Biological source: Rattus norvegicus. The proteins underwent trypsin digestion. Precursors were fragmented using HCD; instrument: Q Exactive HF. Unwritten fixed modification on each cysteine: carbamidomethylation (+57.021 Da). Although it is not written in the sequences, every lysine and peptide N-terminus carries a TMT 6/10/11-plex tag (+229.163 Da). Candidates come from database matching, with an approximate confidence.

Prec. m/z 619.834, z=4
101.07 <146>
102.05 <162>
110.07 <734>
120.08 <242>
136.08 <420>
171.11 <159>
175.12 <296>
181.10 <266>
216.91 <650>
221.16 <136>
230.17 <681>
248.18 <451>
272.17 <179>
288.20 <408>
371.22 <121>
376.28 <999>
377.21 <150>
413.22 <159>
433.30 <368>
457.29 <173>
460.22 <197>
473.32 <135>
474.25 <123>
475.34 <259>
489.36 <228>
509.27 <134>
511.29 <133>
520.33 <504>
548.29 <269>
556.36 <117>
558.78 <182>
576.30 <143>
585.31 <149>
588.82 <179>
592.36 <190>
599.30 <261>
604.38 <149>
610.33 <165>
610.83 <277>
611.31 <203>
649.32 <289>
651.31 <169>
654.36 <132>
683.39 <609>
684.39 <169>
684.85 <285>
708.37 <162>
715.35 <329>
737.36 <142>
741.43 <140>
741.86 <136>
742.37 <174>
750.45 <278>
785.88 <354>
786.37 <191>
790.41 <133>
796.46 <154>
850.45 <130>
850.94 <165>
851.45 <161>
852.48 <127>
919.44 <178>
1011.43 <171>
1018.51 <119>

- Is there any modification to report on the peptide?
  None.

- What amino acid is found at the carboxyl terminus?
  It is lysine (K).

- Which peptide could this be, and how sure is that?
  1) THSVNGITEEANPTIYSGK (prob. 0.99)

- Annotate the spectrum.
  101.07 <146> [unknown]
102.05 <162> [immonium E]
110.07 <734> [immonium H]
120.08 <242> [unknown]
136.08 <420> [immonium Y]
171.11 <159> [unknown]
175.12 <296> [unknown]
181.10 <266> [unknown]
216.91 <650> [unknown]
221.16 <136> [unknown]
230.17 <681> [tag ion]
248.18 <451> [unknown]
272.17 <179> [unknown]
288.20 <408> [unknown]
371.22 <121> [unknown]
376.28 <999> [y(1)]
377.21 <150> [unknown]
413.22 <159> [b(6)^2]
433.30 <368> [y(2)]
457.29 <173> [unknown]
460.22 <197> [unknown]
473.32 <135> [unknown]
474.25 <123> [unknown]
475.34 <259> [unknown]
489.36 <228> [unknown]
509.27 <134> [unknown]
511.29 <133> [b(8)-H2O^2]
520.33 <504> [y(3)]
548.29 <269> [unknown]
556.36 <117> [unknown]
558.78 <182> [unknown]
576.30 <143> [b(9)-NH3^2]
585.31 <149> [unknown]
588.82 <179> [unknown]
592.36 <190> [unknown]
599.30 <261> [unknown]
604.38 <149> [unknown]
610.33 <165> [unknown]
610.83 <277> [unknown]
611.31 <203> [unknown]
649.32 <289> [unknown]
651.31 <169> [unknown]
654.36 <132> [unknown]
683.39 <609> [y(4)]
684.39 <169> [unknown]
684.85 <285> [b(11)^2]
708.37 <162> [unknown]
715.35 <329> [unknown]
737.36 <142> [unknown]
741.43 <140> [unknown]
741.86 <136> [b(12)^2]
742.37 <174> [unknown]
750.45 <278> [unknown]
785.88 <354> [unknown]
786.37 <191> [unknown]
790.41 <133> [b(13)^2]
796.46 <154> [y(5)]
850.45 <130> [unknown]
850.94 <165> [unknown]
851.45 <161> [unknown]
852.48 <127> [unknown]
919.44 <178> [unknown]
1011.43 <171> [unknown]
1018.51 <119> [unknown]